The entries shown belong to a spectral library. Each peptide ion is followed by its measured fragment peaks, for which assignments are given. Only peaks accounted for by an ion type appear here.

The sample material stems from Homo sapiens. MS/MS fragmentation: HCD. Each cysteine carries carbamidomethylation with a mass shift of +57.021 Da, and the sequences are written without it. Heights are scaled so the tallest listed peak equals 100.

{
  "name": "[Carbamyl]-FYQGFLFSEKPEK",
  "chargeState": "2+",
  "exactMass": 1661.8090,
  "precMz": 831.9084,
  "masses": [1181.617, 1124.589, 864.443, 823.393, 737.372, 736.869, 717.376, 686.293, 655.341, 646.832, 539.220, 501.304, 373.207, 354.143, 292.128, 227.101, 191.081, 186.087, 163.086, 147.112, 136.075, 130.086, 129.102, 120.081],
  "heights": [45.3, 12.8, 37.7, 10.8, 14.5, 14.3, 29.7, 15.7, 10.3, 20.8, 41.0, 28.0, 48.5, 13.3, 29.9, 14.9, 23.2, 11.6, 23.3, 23.3, 100.0, 15.6, 38.0, 80.8],
  "ion": ["y10", "y9", "y7", "precursor-NH3(2+)", "y12(2+) iso1", "y12(2+)", "y6", "b5", "y11(2+)", "y11-NH3(2+)", "b4", "y4", "y3", "b2", "int YQ", "int PE", "b1", "int QG", "a1", "y1", "imm(Y)", "y1-NH3", "y1-H2O", "imm(F)"]
}
Posterior probability: 99%

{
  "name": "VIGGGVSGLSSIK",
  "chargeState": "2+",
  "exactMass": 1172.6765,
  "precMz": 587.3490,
  "masses": [1074.625, 961.534, 943.530, 904.511, 847.495, 790.465, 691.400, 604.367, 434.260, 271.142, 270.181, 213.160, 185.166, 171.113, 147.113, 130.086, 129.103],
  "heights": [4.7, 100.0, 4.0, 6.9, 2.4, 1.9, 19.4, 6.8, 6.2, 4.8, 1.9, 16.5, 69.5, 2.4, 7.9, 4.2, 8.8],
  "ion": ["y12", "y11", "y11-H2O", "y10", "y9", "y8", "y7", "y6", "y4", "int GGGV", "b3", "b2", "a2", "int IG", "y1", "y1-NH3", "y1-H2O"]
}
Posterior probability: 99%

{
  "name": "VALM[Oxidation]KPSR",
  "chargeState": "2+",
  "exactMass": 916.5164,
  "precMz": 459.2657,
  "masses": [818.455, 754.456, 747.418, 683.420, 634.334, 570.336, 487.299, 450.261, 431.232, 427.266, 409.731, 377.732, 374.213, 359.204, 342.214, 342.177, 332.163, 317.671, 285.672, 284.197, 276.137, 261.127, 244.154, 185.128, 175.119, 171.113, 157.134, 143.118],
  "heights": [12.4, 10.7, 34.4, 31.9, 40.2, 51.7, 56.2, 3.6, 5.4, 100.0, 67.1, 57.0, 61.6, 69.7, 46.2, 3.8, 3.3, 28.0, 9.4, 15.5, 8.4, 6.2, 3.4, 4.1, 8.7, 38.1, 8.7, 25.0],
  "ion": ["y7", "y7-CH4SO", "y6", "y6-CH4SO", "y5", "y5-CH4SO", "y4", "precursor-H2O(2+)", "b4", "precursor-CH4SO(2+)", "y7(2+)", "y7-CH4SO(2+)", "y6(2+)", "y3", "y6-CH4SO(2+)", "y3-NH3", "int ALM[Oxidation]", "y5(2+)", "y5-CH4SO(2+)", "b3", "int M[Oxidation]K", "int LM[Oxidation]", "y4(2+)", "int AL", "y1", "b2", "int AL-CO", "a2"]
}
Posterior probability: 99%

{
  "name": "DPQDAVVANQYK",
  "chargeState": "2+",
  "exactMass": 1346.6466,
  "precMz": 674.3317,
  "masses": [1007.521, 821.451, 722.384, 626.277, 623.317, 552.278, 527.211, 456.171, 438.237, 414.199, 341.147, 310.174, 285.158, 226.120, 213.089, 185.092, 147.113, 130.086, 129.102],
  "heights": [59.2, 59.0, 87.2, 27.2, 65.9, 20.7, 20.8, 20.5, 17.0, 100.0, 64.4, 12.1, 44.6, 25.9, 13.0, 27.3, 21.6, 15.4, 48.3],
  "ion": ["y9", "y7", "y6", "b6", "y5", "y4", "b5", "b4", "y3", "int QDAV", "b3", "y2", "int VAN", "int PQ", "b2", "a2", "y1", "y1-NH3", "y1-H2O"]
}
Posterior probability: 99%

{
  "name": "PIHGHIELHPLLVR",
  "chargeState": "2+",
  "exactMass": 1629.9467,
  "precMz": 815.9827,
  "masses": [1283.761, 1226.741, 1089.681, 1034.544, 976.599, 847.546, 807.463, 734.470, 710.914, 642.373, 613.870, 597.408, 542.280, 348.204, 274.187, 251.151, 195.088, 175.119, 110.072],
  "heights": [66.8, 33.7, 44.8, 17.0, 54.3, 20.8, 13.7, 28.0, 84.4, 14.0, 27.6, 43.5, 22.1, 24.0, 24.2, 14.0, 17.3, 76.2, 100.0],
  "ion": ["y11", "y10", "y9", "b9", "y8", "y7", "precursor-NH3(2+)", "y6", "y12(2+)", "y11(2+)", "y10(2+)", "y5", "b5", "b3", "y2", "int IH", "int HG", "y1", "imm(H)"]
}
Posterior probability: 99%